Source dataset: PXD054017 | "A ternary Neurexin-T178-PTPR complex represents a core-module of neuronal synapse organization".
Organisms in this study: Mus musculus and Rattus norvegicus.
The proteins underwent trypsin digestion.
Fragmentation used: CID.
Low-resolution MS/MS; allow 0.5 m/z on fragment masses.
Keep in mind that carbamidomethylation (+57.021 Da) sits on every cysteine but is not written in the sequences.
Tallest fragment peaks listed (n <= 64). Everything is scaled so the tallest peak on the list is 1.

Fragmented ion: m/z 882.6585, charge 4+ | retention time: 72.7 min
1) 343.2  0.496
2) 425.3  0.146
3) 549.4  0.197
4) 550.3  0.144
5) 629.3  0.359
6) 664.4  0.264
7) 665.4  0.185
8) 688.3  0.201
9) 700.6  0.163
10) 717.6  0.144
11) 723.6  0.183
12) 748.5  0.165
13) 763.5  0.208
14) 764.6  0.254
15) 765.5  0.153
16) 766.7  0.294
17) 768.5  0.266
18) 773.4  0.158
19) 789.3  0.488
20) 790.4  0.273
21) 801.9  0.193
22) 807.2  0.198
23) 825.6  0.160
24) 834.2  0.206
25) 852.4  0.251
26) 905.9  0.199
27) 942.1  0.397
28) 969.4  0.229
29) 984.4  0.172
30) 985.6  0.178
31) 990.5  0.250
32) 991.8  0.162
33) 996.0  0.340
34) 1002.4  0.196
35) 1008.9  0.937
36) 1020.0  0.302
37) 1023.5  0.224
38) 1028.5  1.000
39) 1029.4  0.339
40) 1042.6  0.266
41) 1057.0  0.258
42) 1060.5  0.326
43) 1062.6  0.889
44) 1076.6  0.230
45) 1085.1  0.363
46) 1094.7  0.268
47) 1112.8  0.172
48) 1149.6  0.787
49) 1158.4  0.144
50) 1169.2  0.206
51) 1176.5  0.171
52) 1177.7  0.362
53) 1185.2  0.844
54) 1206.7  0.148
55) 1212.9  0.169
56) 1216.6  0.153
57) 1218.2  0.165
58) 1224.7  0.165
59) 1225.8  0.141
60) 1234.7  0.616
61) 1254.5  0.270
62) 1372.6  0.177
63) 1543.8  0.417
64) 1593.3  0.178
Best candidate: NYM[+15.9949]VQTEDQYGFIHEALLEAVGCGNTEVPAR
Posterior probability: 0.90
Also possible: none close
Chemical formula: C152H231N41O52S2 | Precursor mass error: -2.4 ppm | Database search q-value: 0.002 | Observed mass: 3526.605 Da | Order not shown by the fragments: N1-V4, Q5-Q9, Y10-L17, G22-E27, P29-R31
Explained peaks:
- y3, 343.2
- y10, 1060.5
- y22³⁺, 801.9
- y27³⁺, 1002.4
- b17²⁺, 1028.5
- b18²⁺, 1085.1
- b19²⁺, 1149.6
- b20²⁺, 1185.2
- b21²⁺, 1234.7
- b27²⁺, 1543.8
- b28²⁺, 1593.3
- a8, 969.4
- b3 or y4-NH3, 425.3